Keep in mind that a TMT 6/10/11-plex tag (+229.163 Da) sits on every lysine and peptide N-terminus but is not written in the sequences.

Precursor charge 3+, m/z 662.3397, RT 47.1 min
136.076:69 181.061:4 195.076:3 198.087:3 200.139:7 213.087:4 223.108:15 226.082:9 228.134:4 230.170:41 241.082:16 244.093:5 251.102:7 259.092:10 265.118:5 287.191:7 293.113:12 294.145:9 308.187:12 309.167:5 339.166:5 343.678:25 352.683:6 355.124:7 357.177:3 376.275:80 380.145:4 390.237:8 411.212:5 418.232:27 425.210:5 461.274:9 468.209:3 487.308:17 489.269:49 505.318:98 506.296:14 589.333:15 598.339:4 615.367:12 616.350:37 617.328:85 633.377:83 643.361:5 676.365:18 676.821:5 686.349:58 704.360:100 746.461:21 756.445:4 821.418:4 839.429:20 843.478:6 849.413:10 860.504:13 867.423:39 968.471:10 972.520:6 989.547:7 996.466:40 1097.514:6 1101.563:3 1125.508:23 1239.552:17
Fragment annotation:
- 136.076: Y immonium
- 200.139: int NL-CO
- 223.108: int SY-CO
- 226.082: int EN-H2O
- 228.134: int NL
- 230.170: cleaved tag
- 241.082: int EE-H2O
- 244.093: int EN
- 251.102: int SY
- 259.092: int EE
- 265.118: int YE-CO
- 287.191: b1+
- 293.113: int YE
- 308.187: y3-H2O++
- 339.166: int ENL-H2O
- 357.177: int ENL
- 376.275: y1+
- 380.145: int SYE
- 390.237: a2+
- 418.232: b2+
- 461.274: a3+
- 487.308: y2-H2O+
- 489.269: b3+
- 505.318: y2+
- 589.333: a4+
- 615.367: y3-H2O+
- 616.350: y3-NH3+
- 617.328: b4+
- 633.377: y3+
- 676.365: a5+
- 686.349: b5-H2O+
- 704.360: b5+
- 746.461: y4+
- 839.429: a6+
- 843.478: y5-NH3+
- 849.413: b6-H2O+
- 860.504: y5+
- 867.423: b6+
- 968.471: a7+
- 972.520: y6-NH3+
- 989.547: y6+
- 996.466: b7+
- 1097.514: a8+
- 1101.563: y7-NH3+
- 1125.508: b8+
- 1239.552: b9+
Best match: GMAQSYEENLQEK (secure)
Chemical formula: C79[13C]8H139N19[15N]2O29S; Calculated mass: 1983.9977 Da; Explained intensity: 91%; Backbone bonds with an ion: 12 of 12; Observed mass: 1983.997 Da; Order not shown by the fragments: none

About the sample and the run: Material from Drosophila melanogaster was analysed. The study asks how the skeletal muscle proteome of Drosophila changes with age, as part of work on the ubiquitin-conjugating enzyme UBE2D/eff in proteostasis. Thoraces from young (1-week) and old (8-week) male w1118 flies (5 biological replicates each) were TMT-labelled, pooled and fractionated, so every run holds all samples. Digested with trypsin. MS2 spectra: HCD, acquired on Orbitrap Fusion.